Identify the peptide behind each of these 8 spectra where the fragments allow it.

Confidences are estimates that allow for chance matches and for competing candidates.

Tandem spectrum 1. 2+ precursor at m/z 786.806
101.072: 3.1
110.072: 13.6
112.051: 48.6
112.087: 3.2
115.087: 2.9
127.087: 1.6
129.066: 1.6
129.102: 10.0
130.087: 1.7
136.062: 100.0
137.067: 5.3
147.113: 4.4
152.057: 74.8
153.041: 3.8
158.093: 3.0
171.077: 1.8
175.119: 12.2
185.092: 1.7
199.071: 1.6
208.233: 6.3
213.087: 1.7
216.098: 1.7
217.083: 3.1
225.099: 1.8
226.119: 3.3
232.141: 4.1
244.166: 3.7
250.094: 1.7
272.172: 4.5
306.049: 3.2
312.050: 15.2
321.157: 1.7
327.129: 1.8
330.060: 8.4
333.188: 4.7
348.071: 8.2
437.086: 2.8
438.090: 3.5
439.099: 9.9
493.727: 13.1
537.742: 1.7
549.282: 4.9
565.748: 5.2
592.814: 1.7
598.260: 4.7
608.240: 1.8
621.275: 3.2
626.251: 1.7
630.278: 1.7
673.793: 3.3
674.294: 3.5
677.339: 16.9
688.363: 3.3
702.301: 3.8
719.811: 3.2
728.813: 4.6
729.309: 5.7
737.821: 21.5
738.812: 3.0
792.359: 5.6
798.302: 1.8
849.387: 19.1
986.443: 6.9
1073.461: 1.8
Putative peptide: AGSEGSHGDGAFS[Phospho]TGR (prob. 0.98)
Bond coverage: 7 of 15
Peak labels:
101.072: a2+
110.072: imm. H
112.087: imm. R-NH3
129.066: b2+
158.093: y1-NH3+
175.119: y1+
216.098: b3+
232.141: y2+
327.129: b4-H2O+
333.188: y3+
493.727: y10-H3PO4++
549.282: y5-H3PO4+
565.748: y12-H3PO4++
598.260: a7+
608.240: b7-H2O+
626.251: b7+
630.278: y13-H3PO4++
673.793: y14-H3PO4++
674.294: y14-H3PO4++ iso1
677.339: y7-H3PO4+
702.301: y15-H3PO4++
737.821: p-H3PO4++
792.359: y8-H3PO4+
798.302: b9+
849.387: y9-H3PO4+
986.443: y10-H3PO4+

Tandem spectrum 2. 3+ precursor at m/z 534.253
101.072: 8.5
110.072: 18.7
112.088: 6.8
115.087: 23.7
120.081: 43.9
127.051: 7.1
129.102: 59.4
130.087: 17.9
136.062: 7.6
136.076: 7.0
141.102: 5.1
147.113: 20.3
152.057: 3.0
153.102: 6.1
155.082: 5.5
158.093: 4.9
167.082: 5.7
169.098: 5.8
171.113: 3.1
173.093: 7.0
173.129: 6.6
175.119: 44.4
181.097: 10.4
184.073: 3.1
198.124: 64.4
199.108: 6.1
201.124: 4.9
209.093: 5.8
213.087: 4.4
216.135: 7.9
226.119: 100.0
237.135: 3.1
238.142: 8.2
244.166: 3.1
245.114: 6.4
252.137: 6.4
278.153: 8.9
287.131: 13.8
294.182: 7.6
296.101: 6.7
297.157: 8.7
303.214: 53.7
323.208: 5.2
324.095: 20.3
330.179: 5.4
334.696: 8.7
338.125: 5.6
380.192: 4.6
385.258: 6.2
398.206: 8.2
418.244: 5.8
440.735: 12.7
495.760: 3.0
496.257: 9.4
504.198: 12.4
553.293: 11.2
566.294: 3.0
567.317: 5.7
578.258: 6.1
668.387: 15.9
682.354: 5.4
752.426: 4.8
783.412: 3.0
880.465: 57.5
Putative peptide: S[Phospho]GVATPQPDLHDKR (prob. 0.99)
Bond coverage: 9 of 13
Peak labels:
101.072: imm. Q
110.072: imm. H
112.088: imm. R-NH3
127.051: b2-H3PO4+
155.082: AT-H2O internal
158.093: y1-NH3+
171.113: VA internal
173.093: AT internal
175.119: y1+
181.097: TP-H2O internal
199.108: TP internal
213.087: PD internal
226.119: b3-H3PO4+
278.153: y4++
296.101: a3+
297.157: b4-H3PO4+
303.214: y2+
324.095: b3+
334.696: y5++
398.206: b5-H3PO4+
418.244: y3+
440.735: y7++
495.760: y8-H2O++
496.257: y8-NH3++
553.293: y9++
578.258: PDLHD internal
668.387: y5+
783.412: y6+
880.465: y7+

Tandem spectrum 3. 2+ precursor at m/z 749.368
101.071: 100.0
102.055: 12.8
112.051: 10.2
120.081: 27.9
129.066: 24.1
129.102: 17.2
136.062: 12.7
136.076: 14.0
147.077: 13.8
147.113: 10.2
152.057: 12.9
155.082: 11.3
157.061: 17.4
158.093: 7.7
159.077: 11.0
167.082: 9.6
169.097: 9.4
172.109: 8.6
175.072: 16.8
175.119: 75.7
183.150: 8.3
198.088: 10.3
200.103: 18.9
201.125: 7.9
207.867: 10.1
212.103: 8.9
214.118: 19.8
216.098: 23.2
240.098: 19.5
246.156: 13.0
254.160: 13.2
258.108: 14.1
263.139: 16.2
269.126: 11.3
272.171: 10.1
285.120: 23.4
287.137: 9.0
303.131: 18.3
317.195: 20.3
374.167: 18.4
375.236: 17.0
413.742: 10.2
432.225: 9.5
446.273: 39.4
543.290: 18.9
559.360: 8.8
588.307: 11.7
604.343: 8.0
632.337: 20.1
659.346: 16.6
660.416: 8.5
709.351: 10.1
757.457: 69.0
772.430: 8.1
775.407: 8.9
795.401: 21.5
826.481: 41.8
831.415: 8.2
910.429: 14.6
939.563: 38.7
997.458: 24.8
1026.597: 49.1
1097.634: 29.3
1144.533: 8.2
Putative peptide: SSQASIS[Phospho]PTIASIR (prob. 0.99)
Bond coverage: 8 of 13
Peak labels:
101.071: imm. Q
147.077: a2+
157.061: b2-H2O+
158.093: y1-NH3+
159.077: AS internal
172.109: QA-CO internal
175.072: b2+
175.119: y1+
198.088: SQ-H2O internal
200.103: QA internal
201.125: SI internal
216.098: SQ internal
269.126: SQA-H2O internal
285.120: b3-H2O+
287.137: SQA internal
303.131: b3+
374.167: b4+
375.236: y3+
413.742: y8-H3PO4++
446.273: y4+
559.360: y5+
757.457: y7+
826.481: y8-H3PO4+
939.563: y9-H3PO4+
1026.597: y10-H3PO4+
1097.634: y11-H3PO4+

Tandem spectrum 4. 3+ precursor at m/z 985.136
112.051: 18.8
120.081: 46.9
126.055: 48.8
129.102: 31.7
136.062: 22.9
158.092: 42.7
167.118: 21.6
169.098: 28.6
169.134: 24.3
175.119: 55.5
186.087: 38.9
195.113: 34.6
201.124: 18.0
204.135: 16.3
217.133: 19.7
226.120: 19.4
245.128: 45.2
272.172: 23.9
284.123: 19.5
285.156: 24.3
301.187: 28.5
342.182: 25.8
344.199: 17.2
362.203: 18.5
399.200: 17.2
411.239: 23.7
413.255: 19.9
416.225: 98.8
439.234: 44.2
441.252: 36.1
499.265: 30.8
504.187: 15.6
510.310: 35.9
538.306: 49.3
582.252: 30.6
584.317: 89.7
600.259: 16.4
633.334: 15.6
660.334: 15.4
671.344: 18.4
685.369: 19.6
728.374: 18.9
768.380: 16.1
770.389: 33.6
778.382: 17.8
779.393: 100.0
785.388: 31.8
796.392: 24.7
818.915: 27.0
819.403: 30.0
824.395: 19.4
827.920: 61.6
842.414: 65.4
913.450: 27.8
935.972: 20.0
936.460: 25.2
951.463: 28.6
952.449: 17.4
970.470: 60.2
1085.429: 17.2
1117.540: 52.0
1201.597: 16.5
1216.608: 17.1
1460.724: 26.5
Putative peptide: APS[Phospho]PAPGEGTGTPVPPPFVFGAGGGSPAPSGR (prob. 0.95)
Bond coverage: 16 of 31
Peak labels:
120.081: imm. F
158.092: y1-NH3+
167.118: PP-CO internal
169.098: b2+
175.119: y1+
186.087: GAG internal
195.113: PP internal
217.133: PF-CO internal
226.120: APG internal
245.128: PF internal
284.123: PGE internal
342.182: PPF internal
344.199: PFV internal
399.200: y4-NH3+
416.225: y4+
439.234: PPPF internal
441.252: PPFV internal
504.187: b5+
538.306: PPPFV internal
584.317: y6+
671.344: y7+
685.369: PPPFVF internal
728.374: y8+
770.389: y17-H2O++
779.393: y17++
785.388: y9+
818.915: y18-H2O++
819.403: y18-NH3++
824.395: y10-H2O+
827.920: y18++
842.414: y10+
913.450: y11+
952.449: y12-H2O+
970.470: y12+
1085.429: b12-H2O+
1117.540: y13+
1201.597: b14-H3PO4+
1216.608: y14+
1460.724: y16+

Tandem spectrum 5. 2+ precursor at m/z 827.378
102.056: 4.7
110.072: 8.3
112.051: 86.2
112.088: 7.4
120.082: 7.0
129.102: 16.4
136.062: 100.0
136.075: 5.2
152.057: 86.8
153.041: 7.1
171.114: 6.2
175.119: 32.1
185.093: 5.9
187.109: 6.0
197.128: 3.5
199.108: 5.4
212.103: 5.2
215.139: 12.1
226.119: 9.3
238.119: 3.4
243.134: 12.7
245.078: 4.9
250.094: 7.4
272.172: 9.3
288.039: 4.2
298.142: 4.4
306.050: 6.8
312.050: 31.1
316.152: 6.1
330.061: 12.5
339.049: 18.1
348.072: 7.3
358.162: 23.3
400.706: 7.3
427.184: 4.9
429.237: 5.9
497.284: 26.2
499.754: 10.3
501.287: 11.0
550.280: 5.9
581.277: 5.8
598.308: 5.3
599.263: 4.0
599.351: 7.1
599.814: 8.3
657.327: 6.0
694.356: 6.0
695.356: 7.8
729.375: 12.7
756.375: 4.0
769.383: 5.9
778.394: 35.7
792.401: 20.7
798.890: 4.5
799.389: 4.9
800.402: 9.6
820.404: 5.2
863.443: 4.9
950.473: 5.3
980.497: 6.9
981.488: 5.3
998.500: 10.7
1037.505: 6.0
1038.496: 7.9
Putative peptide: IEDVTPTPSDS[Phospho]TRR (prob. 0.50); else IEDVTPTPSDST[Phospho]RR (prob. 0.30); else IEDVTPTPS[Phospho]DSTRR (prob. 0.15)
The doubt is over which residue is modified.
Peak labels (best match):
102.056: imm. E
112.088: imm. R-NH3
175.119: y1+
215.139: a2+
243.134: b2+
298.142: DVT-H2O internal
316.152: DVT internal
358.162: b3+
400.706: y7-H3PO4++
499.754: y9-H3PO4++
501.287: y4-H3PO4+
550.280: y10-H3PO4++
599.263: y4+
599.814: y11-H3PO4++
657.327: y12-H3PO4++
756.375: b7+
778.394: p-H3PO4++
800.402: y7-H3PO4+
998.500: y9-H3PO4+

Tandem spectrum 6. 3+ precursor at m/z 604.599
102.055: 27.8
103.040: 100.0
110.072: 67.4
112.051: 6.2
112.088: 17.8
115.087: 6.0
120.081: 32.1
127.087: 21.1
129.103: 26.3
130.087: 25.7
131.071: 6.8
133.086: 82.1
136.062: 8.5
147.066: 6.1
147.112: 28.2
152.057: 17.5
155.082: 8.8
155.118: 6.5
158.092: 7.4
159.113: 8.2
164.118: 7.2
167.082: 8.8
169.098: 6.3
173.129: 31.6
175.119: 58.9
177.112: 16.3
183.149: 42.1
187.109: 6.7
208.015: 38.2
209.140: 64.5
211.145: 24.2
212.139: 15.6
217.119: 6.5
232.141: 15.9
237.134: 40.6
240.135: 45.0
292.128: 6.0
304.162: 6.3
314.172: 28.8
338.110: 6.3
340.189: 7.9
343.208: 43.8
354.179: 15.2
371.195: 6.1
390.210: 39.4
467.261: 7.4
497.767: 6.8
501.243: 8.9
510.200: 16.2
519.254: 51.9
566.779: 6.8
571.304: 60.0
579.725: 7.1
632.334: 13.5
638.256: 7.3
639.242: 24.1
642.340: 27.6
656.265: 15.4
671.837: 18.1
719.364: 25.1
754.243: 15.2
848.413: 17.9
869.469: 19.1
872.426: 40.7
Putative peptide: QGS[Phospho]GSQEPLESIEGTGR (prob. 0.55); else QGSGS[Phospho]QEPLESIEGTGR (prob. 0.45)
The doubt is over which residue is modified.
Peak labels (best match):
102.055: imm. E
112.088: imm. R-NH3
158.092: a2+
175.119: y1+
232.141: y2+
390.210: y4+
501.243: y5-H2O+
519.254: y5+
632.334: y6+
656.265: b7-H3PO4+
719.364: y7+
754.243: b7+
848.413: y8+

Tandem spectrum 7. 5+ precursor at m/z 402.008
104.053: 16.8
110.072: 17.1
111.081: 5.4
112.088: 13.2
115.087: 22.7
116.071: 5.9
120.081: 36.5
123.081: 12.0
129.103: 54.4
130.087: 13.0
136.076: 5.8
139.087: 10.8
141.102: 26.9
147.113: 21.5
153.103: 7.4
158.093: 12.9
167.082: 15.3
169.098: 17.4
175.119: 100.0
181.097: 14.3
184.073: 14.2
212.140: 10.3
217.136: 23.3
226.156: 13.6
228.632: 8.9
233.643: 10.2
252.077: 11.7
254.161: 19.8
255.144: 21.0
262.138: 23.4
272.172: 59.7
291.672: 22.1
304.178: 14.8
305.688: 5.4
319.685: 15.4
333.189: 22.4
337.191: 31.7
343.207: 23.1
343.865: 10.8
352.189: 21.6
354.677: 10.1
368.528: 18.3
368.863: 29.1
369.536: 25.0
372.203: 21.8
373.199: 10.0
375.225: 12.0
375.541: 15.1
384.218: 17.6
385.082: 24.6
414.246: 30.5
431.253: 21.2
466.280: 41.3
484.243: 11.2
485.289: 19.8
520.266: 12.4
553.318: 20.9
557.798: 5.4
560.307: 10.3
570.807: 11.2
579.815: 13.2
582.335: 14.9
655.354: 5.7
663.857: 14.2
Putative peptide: KPEEPKAPT[Phospho]PTPAPAAAPR (prob. 0.65); else KPEEPKAPTPT[Phospho]PAPAAAPR (prob. 0.35)
The doubt is over which residue is modified.
Peak labels (best match):
112.088: imm. R-NH3
158.093: y1-NH3+
169.098: b3-H2O++
175.119: y1+
226.156: b2+
254.161: y2-H2O+
255.144: y2-NH3+
272.172: y2+
291.672: y6++
337.191: b3-H2O+
343.207: y3+
414.246: y4+
484.243: b4+
485.289: y5+
579.815: b11-H3PO4++
582.335: y6+
663.857: b13-H3PO4++

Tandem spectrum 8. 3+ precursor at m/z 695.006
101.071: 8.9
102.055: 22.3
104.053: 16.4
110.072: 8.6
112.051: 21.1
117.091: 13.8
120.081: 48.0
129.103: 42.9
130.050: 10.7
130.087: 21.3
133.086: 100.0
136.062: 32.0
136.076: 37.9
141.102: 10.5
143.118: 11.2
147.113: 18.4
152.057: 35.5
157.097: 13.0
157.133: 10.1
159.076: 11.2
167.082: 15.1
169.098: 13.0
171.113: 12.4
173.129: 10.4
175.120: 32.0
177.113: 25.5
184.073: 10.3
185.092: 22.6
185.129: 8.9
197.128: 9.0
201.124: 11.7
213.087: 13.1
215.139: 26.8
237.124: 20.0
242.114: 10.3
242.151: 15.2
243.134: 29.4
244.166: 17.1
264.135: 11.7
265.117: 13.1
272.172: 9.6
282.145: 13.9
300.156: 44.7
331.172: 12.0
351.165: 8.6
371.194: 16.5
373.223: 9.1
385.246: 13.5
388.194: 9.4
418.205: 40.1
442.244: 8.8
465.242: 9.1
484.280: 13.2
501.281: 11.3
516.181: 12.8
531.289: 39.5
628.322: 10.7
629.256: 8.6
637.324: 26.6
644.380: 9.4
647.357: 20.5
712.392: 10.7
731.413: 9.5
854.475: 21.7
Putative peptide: IEGIAIDPPSSSSSLLSSS[Phospho]R (prob. 0.55); else IEGIAIDPPSSSSSLLSS[Phospho]SR (prob. 0.35); else IEGIAIDPPSSSSSLLS[Phospho]SSR (prob. 0.05)
The doubt is over which residue is modified.
Peak labels (best match):
102.055: imm. E
175.120: y1+
215.139: a2+
242.151: GIA internal
243.134: b2+
282.145: b3-H2O+
300.156: b3+
331.172: y3-H3PO4+
371.194: EGIA internal
418.205: y4-H3PO4+
484.280: b5+
516.181: y4+
531.289: y5-H3PO4+
629.256: y5+
637.324: y13-H3PO4++
644.380: y6-H3PO4+
712.392: b7+
731.413: y7-H3PO4+

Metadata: Derived from Neurospora crassa. Digestion of the proteins employed trypsin. Measured on Q Exactive.